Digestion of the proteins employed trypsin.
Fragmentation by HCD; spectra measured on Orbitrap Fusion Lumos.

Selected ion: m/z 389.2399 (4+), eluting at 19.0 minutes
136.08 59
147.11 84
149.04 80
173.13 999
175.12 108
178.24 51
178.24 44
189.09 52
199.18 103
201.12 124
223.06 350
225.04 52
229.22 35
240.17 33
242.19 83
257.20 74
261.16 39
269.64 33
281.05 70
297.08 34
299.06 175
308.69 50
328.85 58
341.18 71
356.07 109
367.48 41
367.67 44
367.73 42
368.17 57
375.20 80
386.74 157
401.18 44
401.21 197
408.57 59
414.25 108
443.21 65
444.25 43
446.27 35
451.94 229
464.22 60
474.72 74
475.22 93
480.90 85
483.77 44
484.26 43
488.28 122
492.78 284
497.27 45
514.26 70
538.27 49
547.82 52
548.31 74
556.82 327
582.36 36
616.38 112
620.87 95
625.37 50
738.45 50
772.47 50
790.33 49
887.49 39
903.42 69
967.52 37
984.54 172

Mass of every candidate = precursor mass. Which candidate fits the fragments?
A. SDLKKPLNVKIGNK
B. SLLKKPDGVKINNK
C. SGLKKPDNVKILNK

Choose B, SLLKKPDGVKINNK.

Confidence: 99%
Interpreted peaks:
mz,ion
147.11,y1
261.16,y2
375.20,y3
488.28,y4
616.38,y5
308.69,y5^2
772.47,y7
386.74,y7^2
887.49,y8
444.25,y8^2
984.54,y9
492.78,y9^2
328.85,y9^3
556.82,y10^2
620.87,y11^2
414.25,y11^3
451.94,y12^3
367.48,y13^4
201.12,b2
967.52,y9-NH3
483.77,y9-H2O^2
484.26,y9-NH3^2
547.82,y10-H2O^2
548.31,y10-NH3^2
173.13,a2
242.19,internal LK
257.20,internal KK
341.18,internal KPD
497.27,internal PDGVK
367.73,y13^4 M+1